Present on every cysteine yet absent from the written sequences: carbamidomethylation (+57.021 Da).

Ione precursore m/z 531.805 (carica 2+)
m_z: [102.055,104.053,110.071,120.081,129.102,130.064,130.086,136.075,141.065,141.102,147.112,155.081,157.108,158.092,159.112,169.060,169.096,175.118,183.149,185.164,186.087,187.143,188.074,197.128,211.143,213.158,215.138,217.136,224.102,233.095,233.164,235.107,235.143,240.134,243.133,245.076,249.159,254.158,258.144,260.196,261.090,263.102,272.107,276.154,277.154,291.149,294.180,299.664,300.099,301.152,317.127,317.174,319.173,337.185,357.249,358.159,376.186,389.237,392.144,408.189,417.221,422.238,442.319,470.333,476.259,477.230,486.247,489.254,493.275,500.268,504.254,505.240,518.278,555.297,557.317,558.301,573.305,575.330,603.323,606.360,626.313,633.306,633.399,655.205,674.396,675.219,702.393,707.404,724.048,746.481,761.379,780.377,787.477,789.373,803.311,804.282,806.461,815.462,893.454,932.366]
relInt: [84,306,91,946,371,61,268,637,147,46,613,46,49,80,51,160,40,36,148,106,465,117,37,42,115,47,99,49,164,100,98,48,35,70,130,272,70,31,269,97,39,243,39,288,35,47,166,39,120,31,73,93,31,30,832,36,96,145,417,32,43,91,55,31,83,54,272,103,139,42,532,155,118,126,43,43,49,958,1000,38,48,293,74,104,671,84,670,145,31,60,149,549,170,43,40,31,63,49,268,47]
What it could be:
* ANMIYIPLK (99%)
Mods: none
Elemental formula: C50H83N11O12S
Matched intensity: 25%
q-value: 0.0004
Observed mass: 1061.595 Da
Labelled peaks:
104.05,imm. M
129.10,y1-H2O
130.09,y1-NH3
136.08,imm. Y
147.11,y1
158.09,a2
169.06,b2-NH3
186.09,b2
260.20,y2
300.10,b3-NH3
317.13,b3
357.25,y3
470.33,y4
633.40,y5
746.48,y6
Probably mixed in: RPYSVVLFDEIEK/3 at m/z 532.29, with b2 254.16, y2 276.15, y3 389.24, b3 417.22, b4 504.25, y4 518.28, b5 603.32, y5 633.31, b6 702.39, y6 780.38, y7 893.45

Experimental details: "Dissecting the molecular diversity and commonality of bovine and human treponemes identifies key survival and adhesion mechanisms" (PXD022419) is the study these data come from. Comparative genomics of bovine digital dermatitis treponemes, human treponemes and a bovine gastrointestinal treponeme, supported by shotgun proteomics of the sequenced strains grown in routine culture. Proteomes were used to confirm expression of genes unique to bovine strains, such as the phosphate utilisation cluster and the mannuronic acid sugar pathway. Conditions of this sample: material: cell pellet. Proteins were cut into peptides with trypsin. Instrument: Q Exactive.